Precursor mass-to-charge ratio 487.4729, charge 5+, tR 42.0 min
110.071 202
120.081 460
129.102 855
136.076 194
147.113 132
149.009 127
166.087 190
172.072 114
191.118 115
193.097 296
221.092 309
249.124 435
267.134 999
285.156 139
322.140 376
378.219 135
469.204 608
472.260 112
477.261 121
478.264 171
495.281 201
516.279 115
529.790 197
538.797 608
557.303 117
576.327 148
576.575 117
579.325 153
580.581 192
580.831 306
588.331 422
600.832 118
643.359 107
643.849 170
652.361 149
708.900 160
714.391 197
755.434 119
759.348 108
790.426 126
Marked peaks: 110.07 [immonium H], 120.08 [immonium F], 129.10 [y1-H2O], 136.08 [immonium Y], 147.11 [y1], 172.07 [b2], 495.28 [y8++], 529.79 [y9-H2O++], 538.80 [y9++], 557.30 [b10-NH3++], 579.33 [y10-H2O++], 588.33 [y10++], 643.36 [y11-H2O++], 643.85 [y11-NH3++], 652.36 [y11++], 708.90 [y12++], 714.39 [y6], 759.35 [b7-NH3]
Peptide matches: {"NGYRLGDKILQVSFKTNKSHK": 0.90}
PTMs: none | Monoisotopic mass: 2432.3288 Da | Precursor mass error: -0.3 ppm | Matched intensity: 46% | Bond coverage: 8 of 20 | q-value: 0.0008 | Protein: ELAV-like protein 1 (ELAVL1, Q15717) | Species: Homo sapiens | Measured neutral mass: 2432.328 Da | Stretches of unproven order: N1-G2, Y3-I9, F14-K15, T16-H20

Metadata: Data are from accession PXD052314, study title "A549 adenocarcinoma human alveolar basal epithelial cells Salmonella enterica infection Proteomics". Species listed for the study: Escherichia coli and Homo sapiens. Sample conditions: strain: A549; material: cells. Measurement was carried out with no protease digestion. Acquired on Orbitrap Exploris 480 with HCD.